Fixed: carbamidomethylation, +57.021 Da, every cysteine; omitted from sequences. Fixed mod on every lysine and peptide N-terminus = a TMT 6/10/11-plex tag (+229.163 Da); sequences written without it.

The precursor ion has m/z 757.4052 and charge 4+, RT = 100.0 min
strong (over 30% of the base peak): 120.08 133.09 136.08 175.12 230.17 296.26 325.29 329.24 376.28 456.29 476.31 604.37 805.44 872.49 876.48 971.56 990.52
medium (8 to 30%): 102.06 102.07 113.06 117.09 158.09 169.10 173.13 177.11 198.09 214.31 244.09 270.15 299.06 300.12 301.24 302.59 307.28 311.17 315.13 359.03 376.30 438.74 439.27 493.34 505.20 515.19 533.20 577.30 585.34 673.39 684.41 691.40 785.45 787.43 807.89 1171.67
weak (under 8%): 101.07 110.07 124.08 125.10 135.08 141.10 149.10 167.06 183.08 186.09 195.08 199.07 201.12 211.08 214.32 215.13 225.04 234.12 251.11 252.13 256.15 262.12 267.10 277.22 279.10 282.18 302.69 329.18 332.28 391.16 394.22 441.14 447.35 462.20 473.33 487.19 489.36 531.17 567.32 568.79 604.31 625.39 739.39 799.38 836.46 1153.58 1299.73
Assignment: VFQSNANYAENFIQSIVSTVEPALR
Confidence: 99%
Error: +6.8 ppm | Protein match: Phosphoglucomutase-1 (Pgm1, Q9D0F9) | Position in protein: 28-52 | Residues the ladder does not order: A9-I13, S15-I16, P22-L24
Fragment annotation: 101.07 = Imm-Q | 102.06 = Imm-E | 120.08 = Imm-F | 136.08 = Imm-Y | 141.10 = internal-PA-CO | 158.09 = y1-NH3+ | 169.10 = internal-PA | 173.13 = internal-SI-CO | 175.12 = y1+ | 186.09 = internal-NA | 201.12 = internal-SI | 230.17 = intact tag | 234.12 = internal-NF-CO | 244.09 = internal-EN | 262.12 = internal-NF | 282.18 = internal-PAL | 301.24 = a1+ | 311.17 = internal-IQS-H2O | 315.13 = internal-AEN | 329.18 = internal-IQS | 329.24 = b1+ | 391.16 = internal-ENF | 439.27 = y4-NH3+ | 456.29 = y4+ | 462.20 = internal-AENF | 476.31 = b2+ | 567.32 = y5-H2O+ | 585.34 = y5+ | 604.37 = b3+ | 673.39 = b4-H2O+ | 684.41 = y6+ | 691.40 = b4+ | 785.45 = y7+ | 787.43 = b5-H2O+ | 805.44 = b5+ | 872.49 = y8+ | 876.48 = b6+ | 971.56 = y9+ | 990.52 = b7+ | 1153.58 = b8+ | 1171.67 = y11+ | 1299.73 = y12+

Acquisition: Source species: Mus musculus. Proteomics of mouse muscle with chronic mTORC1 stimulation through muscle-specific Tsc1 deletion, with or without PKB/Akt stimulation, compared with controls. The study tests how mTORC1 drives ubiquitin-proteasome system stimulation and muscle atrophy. Experimental condition: material: skeletal muscle. Protease used: trypsin. Instrument of acquisition: Q Exactive HF.